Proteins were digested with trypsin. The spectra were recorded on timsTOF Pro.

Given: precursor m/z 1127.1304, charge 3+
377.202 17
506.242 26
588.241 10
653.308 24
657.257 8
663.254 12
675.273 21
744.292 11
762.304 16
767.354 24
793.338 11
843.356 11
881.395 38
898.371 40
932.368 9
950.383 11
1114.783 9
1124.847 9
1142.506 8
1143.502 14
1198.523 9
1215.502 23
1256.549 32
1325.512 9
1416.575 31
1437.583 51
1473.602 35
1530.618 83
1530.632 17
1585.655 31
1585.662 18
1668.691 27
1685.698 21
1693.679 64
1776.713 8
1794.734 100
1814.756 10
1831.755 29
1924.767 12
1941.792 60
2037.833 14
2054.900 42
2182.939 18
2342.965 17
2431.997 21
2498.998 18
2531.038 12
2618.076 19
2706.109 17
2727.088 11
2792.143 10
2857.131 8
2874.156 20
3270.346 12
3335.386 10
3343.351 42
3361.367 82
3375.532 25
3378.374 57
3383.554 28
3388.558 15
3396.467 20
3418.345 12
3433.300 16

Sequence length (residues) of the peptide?
Peptide length = 29 residues.

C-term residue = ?
It is lysine (K).

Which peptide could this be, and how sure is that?
YFYNSSSTSC(+57.02)QLFTYGGC(+57.02)GGNFNNFETEK (secure, 99%)

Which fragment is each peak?
y3: 377.20
y4: 506.24
b4: 588.24
y5: 653.31
b5-H2O: 657.26
b5: 675.27
b6-H2O: 744.29
b6: 762.30
y6: 767.35
y7: 881.40
b8-H2O: 932.37
b8: 950.38
y9: 1142.51
y21^2: 1215.50
y11: 1256.55
b11: 1325.51
y12: 1416.58
y13: 1473.60
y14: 1530.63
b13: 1585.66
b14-H2O: 1668.69
y15: 1693.68
y16-H2O: 1776.71
y16: 1794.73
b15-H2O: 1831.76
y17-NH3: 1924.77
y17: 1941.79
y18-NH3: 2037.83
y18: 2054.90
y19: 2182.94
y20: 2342.97
b22: 2499.00
y22: 2531.04
y23: 2618.08
b24: 2727.09
y25: 2792.14
b25-NH3: 2857.13
b25: 2874.16

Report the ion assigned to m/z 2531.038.
m/z 2531.038 corresponds to y22, i.e. the last 22 residues (TSCQLFTYGGCGGNFNNFETEK), charge 1+.